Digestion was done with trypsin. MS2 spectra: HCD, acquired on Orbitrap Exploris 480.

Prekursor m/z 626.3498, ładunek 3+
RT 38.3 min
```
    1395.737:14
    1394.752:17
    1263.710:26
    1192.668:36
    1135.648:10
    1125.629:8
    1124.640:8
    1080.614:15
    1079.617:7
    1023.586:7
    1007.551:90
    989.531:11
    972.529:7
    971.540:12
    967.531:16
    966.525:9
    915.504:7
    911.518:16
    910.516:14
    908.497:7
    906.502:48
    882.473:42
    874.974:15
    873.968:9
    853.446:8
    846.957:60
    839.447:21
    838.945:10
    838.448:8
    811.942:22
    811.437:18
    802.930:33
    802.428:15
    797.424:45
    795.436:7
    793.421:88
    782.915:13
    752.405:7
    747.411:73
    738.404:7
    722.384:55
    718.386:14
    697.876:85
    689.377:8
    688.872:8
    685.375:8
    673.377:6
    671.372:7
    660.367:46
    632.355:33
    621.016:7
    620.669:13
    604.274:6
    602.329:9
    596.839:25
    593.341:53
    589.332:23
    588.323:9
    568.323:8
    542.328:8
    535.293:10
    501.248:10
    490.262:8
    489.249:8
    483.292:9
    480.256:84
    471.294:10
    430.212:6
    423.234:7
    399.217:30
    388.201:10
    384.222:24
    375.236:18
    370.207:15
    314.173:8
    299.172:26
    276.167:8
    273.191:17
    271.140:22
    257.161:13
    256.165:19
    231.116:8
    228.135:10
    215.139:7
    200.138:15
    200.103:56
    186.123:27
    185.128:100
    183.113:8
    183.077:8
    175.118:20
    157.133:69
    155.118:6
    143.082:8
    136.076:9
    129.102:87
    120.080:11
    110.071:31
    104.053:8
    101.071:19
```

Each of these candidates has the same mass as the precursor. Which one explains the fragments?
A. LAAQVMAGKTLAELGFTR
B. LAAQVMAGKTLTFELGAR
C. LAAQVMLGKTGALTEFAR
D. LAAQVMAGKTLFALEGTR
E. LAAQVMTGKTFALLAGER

Candidate A. Looking at matched b and y ions, we get 27 for A, 23 for B, 13 for C, 23 for D and 13 for E.

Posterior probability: 0.99
Annotation: imm(Q) at 101.071, imm(M) at 104.053, imm(F) at 120.080, int AA at 143.082, a_2+ at 157.133, y_1+ at 175.118, b_2+ at 185.128, int GK at 186.123, int AQ at 200.103, int QV-CO at 200.138, int TL at 215.139, int QV at 228.135, int VM at 231.116, b_3+ at 256.165, int AGK at 257.161, int AAQ at 271.140, y_2+ at 276.167, int AQV at 299.172, int LAE at 314.173, int AAQV at 370.207, b_4+ at 384.222, int MAGK at 388.201, y_3+ at 423.234, int AQVM at 430.212, y_4+ at 480.256, b_5+ at 483.292, y_10++ at 568.323, y_11-NH3++ at 588.323, y_5+ at 593.341, y_11++ at 596.839, precursor-NH3+++ at 620.669, y_12++ at 632.355, b_7+ at 685.375, y_13-H2O++ at 688.872, y_13-H2O++ iso1 at 689.377, y_13++ at 697.876, y_6+ at 722.384, y_14-H2O++ at 738.404, y_14++ at 747.411, y_7+ at 793.421, y_15-H2O++ at 802.428, y_15-NH3++ at 802.930, y_15++ at 811.437, y_15++ iso1 at 811.942, y_16-NH3++ at 838.448, y_16-NH3++ iso1 at 838.945, y_16++ at 846.957, y_17-NH3++ at 873.968, y_17++ at 882.473, y_8+ at 906.502, b_10+ at 971.540, y_9-H2O+ at 989.531, y_9+ at 1007.551, y_10+ at 1135.648, y_11+ at 1192.668, y_12+ at 1263.710, y_13+ at 1394.752